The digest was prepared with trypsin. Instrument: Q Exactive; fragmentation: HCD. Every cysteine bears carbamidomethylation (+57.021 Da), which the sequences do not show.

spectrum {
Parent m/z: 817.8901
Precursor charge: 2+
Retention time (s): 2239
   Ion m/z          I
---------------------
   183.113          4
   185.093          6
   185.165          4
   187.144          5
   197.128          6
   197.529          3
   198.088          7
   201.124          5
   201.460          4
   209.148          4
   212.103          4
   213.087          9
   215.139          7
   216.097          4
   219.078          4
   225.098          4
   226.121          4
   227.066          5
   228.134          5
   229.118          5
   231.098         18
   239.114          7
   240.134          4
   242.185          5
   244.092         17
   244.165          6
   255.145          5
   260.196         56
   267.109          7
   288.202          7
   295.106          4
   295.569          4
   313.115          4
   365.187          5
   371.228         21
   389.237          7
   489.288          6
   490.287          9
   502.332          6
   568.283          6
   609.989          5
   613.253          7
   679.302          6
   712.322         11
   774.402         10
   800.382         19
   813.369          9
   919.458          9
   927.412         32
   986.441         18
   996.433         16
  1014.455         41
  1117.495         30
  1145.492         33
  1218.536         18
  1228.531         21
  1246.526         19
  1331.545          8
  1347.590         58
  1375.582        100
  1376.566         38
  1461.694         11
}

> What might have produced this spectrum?
[Gln->pyro-Glu]-QTEDRVTNSMTELK, high, 99%

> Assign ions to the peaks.
260.20 y2 +LK, 389.24 y3 +E, 490.29 y4 +T, 213.09 b2 +[Gln->pyro-Glu]-QT, 613.25 b5 +EDR, 712.32 b6 +V, 813.37 b7 +T, 927.41 b8 +N, 1014.46 b9 +S, 1145.49 b10 +M, 1246.53 b11 +T, 1375.58 b12 +E, 242.19 y2-H2O, 371.23 y3-H2O, 996.43 b9-H2O, 1228.53 b11-H2O, 185.09 a2, 1117.50 a10, 1218.54 a11, 183.11 internal VT-H2O, 198.09 internal TN-H2O, 201.12 internal VT, 216.10 internal TN, 219.08 internal SM, 231.10 internal TE

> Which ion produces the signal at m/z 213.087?
Identity of m/z 213.087: b2 - the first 2 residues (QT), charge 1+.

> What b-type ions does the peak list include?
b2, b5, b6, b7, b8, b9, b10, b11 and b12.

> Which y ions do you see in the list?
y2, y3 and y4.